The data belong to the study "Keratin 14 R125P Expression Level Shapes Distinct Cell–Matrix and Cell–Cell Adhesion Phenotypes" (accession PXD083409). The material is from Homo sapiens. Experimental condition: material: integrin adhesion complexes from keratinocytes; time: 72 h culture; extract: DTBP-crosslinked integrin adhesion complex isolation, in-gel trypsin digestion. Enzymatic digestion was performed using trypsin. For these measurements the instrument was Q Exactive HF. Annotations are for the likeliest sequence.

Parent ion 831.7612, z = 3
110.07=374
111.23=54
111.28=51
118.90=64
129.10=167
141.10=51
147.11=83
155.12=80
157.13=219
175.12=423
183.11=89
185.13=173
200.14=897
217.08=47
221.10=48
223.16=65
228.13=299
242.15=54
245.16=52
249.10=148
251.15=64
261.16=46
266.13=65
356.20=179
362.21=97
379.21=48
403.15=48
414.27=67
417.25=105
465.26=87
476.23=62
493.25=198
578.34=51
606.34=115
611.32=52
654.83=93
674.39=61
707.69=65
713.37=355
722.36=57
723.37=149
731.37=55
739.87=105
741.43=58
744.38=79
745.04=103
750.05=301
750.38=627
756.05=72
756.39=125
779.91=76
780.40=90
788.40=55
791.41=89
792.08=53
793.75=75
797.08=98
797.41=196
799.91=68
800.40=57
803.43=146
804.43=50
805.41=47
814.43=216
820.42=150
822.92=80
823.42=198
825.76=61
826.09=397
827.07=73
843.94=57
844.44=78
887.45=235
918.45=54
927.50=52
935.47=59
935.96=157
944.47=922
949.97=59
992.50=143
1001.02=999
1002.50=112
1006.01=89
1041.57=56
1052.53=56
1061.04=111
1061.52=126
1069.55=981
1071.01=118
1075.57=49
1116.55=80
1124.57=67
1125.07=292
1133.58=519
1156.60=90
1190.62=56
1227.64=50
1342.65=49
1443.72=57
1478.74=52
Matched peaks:
| m/z | ion |
|---|---|
| 175.12 | y1 |
| 417.25 | y3 |
| 674.39 | y5 |
| 803.43 | y6 |
| 918.45 | y7 |
| 611.32 | y9++ |
| 654.83 | y10++ |
| 723.37 | y11++ |
| 779.91 | y12++ |
| 843.94 | y13++ |
| 887.45 | y14++ |
| 944.47 | y15++ |
| 1001.02 | y16++ |
| 1069.55 | y17++ |
| 713.37 | y17+++ |
| 1133.58 | y18++ |
| 756.05 | y18+++ |
| 793.75 | y19+++ |
| 228.13 | b2 |
| 356.20 | b3 |
| 493.25 | b4 |
| 606.34 | b5 |
| 935.47 | b8 |
| 935.96 | y15-NH3++ |
| 992.50 | y16-NH3++ |
| 1061.04 | y17-NH3++ |
| 1124.57 | y18-H2O++ |
| 1125.07 | y18-NH3++ |
| 476.23 | b4-NH3 |
| 200.14 | a2 |
| 465.26 | a4 |
| 578.34 | a5 |
| 825.76 | prec-H2O+++ |
| 826.09 | prec-NH3+++ |
| 223.16 | internal HL-CO |
| 242.15 | internal IQ |
| 251.15 | internal HL |
| 266.13 | internal QH |
| 379.21 | internal IQH |
| 110.07 | H immonium |
| 756.39 | y18+++ iso1 |
| 780.40 | y12++ iso1 |
| 844.44 | y13++ iso1 |
Likeliest peptide: NIQHLNSQIHSFRDEKELER - confident
Modified residues: none; Chemical formula: C106H169N35O35; Precursor error: +3.9 ppm; Explained intensity: 63%; Bonds covered: 16 of 19; Order not fixed by the main ion series: F12-R13, K16-E17, L18-E19